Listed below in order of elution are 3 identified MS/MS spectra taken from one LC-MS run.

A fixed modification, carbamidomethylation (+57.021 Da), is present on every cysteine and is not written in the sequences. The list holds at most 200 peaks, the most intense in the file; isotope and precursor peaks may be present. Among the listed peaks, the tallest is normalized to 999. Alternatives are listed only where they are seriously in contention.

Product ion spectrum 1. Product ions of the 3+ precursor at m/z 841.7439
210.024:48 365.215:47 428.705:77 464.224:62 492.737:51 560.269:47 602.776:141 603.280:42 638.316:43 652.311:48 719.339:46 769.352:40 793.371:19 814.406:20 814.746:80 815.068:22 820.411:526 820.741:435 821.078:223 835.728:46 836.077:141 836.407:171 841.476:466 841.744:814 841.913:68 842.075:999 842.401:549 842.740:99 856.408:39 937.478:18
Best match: QRGTEFHAGYGVGM[Oxidation]GKDHTLFAK
How sure: fairly high, 90%
Protein match: Large ribosomal subunit protein bL27 (rpmA, Q88Q09)
Position in protein: 40-62
Species: Pseudomonas putida
Assigned peaks: 365.215 [y3+]; 428.705 [b7++]; 464.224 [b8++]; 492.737 [b9++]; 602.776 [b11++]; 603.280 [b11++ iso1]; 652.311 [b12++]; 719.339 [b6+]; 814.406 [y7-NH3+]; 820.411 [precursor-CH4SO+++]; 820.741 [precursor-CH4SO+++ iso1]; 821.078 [precursor-CH4SO+++ iso2]; 835.728 [precursor-H2O+++]; 836.077 [precursor-NH3+++]; 836.407 [precursor-NH3+++ iso1]; 841.744 [precursor+++]; 842.075 [precursor+++ iso1]; 856.408 [b7+]

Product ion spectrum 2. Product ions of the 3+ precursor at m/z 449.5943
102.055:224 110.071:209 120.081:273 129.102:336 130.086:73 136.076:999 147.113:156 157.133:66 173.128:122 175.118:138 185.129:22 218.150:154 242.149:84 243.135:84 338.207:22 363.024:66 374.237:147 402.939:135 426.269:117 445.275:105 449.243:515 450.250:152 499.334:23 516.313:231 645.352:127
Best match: QLIALYEAAGVAK
How sure: high, 99%
Protein match: Transaldolase (tal, Q88KX1)
Position in protein: 107-119
Species: Pseudomonas putida
Assigned peaks: 102.055 [immonium E]; 129.102 [y1-H2O+]; 130.086 [y1-NH3+]; 136.076 [immonium Y]; 147.113 [y1+]; 157.133 [int(IA-CO)]; 185.129 [int(IA)]; 218.150 [y2+]; 242.149 [b2+]; 338.207 [b3-NH3+]; 374.237 [y4+]; 426.269 [b4+]; 445.275 [y5+]; 516.313 [y6+]; 645.352 [y7+]

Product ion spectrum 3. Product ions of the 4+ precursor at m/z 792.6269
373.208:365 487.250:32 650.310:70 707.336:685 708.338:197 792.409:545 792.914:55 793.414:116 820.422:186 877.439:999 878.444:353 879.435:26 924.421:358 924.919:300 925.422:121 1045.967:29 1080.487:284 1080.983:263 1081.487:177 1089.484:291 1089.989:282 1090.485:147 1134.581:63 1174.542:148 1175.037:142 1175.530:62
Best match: AVGDASDKDNKHAFPYMWGSIGIGYNPEK
How sure: fairly high, 90%
Protein match: Spermidine/putrescine ABC transporter-periplasmic subunit (spuD, Q88CJ9)
Position in protein: 115-143
Species: Pseudomonas putida
Assigned peaks: 373.208 [y3+]; 487.250 [y4+]; 650.310 [y5+]; 707.336 [y6+]; 708.338 [y6+ iso1]; 820.422 [y7+]; 877.439 [y8+]; 878.444 [y8+ iso1]; 924.421 [b17++]; 924.919 [b17++ iso1]; 925.422 [b17++ iso2]; 1045.967 [b19++]; 1080.487 [b20-H2O++]; 1080.983 [b20-H2O++ iso1]; 1081.487 [b20-H2O++ iso2]; 1089.484 [b20++]; 1089.989 [b20++ iso1]; 1090.485 [b20++ iso2]; 1134.581 [y11+]; 1174.542 [b22++]; 1175.037 [b22++ iso1]; 1175.530 [b22++ iso2]

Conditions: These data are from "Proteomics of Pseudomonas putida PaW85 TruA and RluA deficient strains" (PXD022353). Source species: Pseudomonas putida KT2440. Conditions of this sample: strain: PaW85 (KT2440 isogenic); material: whole cells; genotype: truA deletion; medium: M9 glucose + casamino acids; time: mid-log phase. Proteins were cut into peptides with trypsin. Instrument = LTQ Orbitrap XL.